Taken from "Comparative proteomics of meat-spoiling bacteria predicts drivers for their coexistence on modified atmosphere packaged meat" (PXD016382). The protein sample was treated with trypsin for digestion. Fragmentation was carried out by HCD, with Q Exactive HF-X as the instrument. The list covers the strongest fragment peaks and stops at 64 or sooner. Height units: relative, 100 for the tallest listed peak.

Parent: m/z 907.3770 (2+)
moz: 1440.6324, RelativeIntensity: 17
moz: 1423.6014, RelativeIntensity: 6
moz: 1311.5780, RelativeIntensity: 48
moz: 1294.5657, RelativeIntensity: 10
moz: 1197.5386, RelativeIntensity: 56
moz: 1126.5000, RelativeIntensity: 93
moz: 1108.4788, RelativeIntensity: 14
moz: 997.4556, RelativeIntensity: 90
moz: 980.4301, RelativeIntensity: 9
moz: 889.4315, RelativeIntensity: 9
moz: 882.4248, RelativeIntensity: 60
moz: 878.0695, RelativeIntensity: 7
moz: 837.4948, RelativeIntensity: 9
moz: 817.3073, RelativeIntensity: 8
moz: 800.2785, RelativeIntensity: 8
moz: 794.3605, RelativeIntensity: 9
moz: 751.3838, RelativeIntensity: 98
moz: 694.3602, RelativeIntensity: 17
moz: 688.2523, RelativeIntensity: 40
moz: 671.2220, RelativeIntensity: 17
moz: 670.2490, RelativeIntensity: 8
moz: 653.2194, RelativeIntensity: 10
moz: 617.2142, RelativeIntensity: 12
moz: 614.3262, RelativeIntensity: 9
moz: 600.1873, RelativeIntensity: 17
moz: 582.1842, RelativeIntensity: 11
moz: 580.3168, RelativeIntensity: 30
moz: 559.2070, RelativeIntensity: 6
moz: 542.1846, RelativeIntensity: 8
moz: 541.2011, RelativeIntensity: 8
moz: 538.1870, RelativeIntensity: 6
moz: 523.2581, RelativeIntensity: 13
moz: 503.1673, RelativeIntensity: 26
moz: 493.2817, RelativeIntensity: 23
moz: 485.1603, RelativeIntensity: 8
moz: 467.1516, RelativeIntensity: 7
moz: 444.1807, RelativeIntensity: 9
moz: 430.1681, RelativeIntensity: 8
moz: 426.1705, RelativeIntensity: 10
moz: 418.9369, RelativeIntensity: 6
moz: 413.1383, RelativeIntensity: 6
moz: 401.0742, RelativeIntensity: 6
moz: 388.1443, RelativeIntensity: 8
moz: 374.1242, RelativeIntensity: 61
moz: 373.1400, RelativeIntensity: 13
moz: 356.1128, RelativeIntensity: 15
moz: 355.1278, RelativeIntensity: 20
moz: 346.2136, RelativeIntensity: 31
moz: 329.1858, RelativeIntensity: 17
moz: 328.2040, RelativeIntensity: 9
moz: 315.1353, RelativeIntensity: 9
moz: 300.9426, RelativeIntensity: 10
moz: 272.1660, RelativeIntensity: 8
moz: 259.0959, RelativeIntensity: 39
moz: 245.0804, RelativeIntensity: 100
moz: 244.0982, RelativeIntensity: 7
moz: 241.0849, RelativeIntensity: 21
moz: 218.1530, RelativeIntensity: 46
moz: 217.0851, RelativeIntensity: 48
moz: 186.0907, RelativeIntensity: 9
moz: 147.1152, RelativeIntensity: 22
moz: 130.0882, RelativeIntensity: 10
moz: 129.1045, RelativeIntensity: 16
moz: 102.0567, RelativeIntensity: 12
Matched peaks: 102.0567 immonium E, 129.1045 y1-H2O, 130.0882 y1-NH3, 147.1152 y1, 186.0907 NA internal, 217.0851 a2, 218.1530 y2, 241.0849 EE-H2O internal, 244.0982 EN internal, 245.0804 b2, 259.0959 EE internal, 315.1353 ENA internal, 328.2040 y3-H2O, 329.1858 y3-NH3, 346.2136 y3, 355.1278 EEN-H2O internal, 356.1128 b3-H2O, 373.1400 EEN internal, 374.1242 b3, 444.1807 EENA internal, 485.1603 b4-H2O, 493.2817 y4, 503.1673 b4, 580.3168 y5, 600.1873 b5-NH3, 617.2142 b5, 671.2220 b6-NH3, 688.2523 b6, 694.3602 y6, 751.3838 y7, 882.4248 y8, 980.4301 y9-NH3, 997.4556 y9, 1108.4788 y10-H2O, 1126.5000 y10, 1197.5386 y11, 1294.5657 y12-NH3, 1311.5780 y12, 1423.6014 y13-NH3, 1440.6324 y13
Ranked matches:
- DEEENAEDMGNSFQAK (firm)
Mods: none; Molecular formula: C72H108N20O33S; Calculated mass: 1812.7108 Da; Share of listed intensity explained: 86%; Neutral mass: 1812.739 Da; Residues whose order the peaks leave open: D1-E2